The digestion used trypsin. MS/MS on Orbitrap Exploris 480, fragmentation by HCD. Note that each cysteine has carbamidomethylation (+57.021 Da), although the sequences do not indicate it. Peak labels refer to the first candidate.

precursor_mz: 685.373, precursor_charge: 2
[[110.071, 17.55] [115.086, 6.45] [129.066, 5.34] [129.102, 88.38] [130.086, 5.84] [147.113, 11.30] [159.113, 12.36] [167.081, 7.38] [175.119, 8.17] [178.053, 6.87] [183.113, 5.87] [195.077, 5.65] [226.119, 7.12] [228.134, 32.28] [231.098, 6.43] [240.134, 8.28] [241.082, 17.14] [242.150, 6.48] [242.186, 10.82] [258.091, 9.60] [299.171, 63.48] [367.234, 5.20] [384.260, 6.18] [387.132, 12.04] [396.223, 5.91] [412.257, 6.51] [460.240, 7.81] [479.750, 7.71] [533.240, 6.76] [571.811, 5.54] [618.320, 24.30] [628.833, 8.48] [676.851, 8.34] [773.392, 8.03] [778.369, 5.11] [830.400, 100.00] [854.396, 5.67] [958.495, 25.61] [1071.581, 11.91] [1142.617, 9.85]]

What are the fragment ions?
228.134 b2 | 242.186 int. LK | 299.171 b3 | 384.260 a4 | 412.257 b4 | 479.750 y8²⁺ | 571.811 y10²⁺ | 618.320 y5 | 628.833 y11²⁺ | 830.400 y7 | 958.495 y8 | 1071.581 y9 | 1142.617 y10

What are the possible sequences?
  LNALKPDNRIES, confident, 99%

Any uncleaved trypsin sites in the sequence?
The missed-cleavage count is 1, with no cut after R9.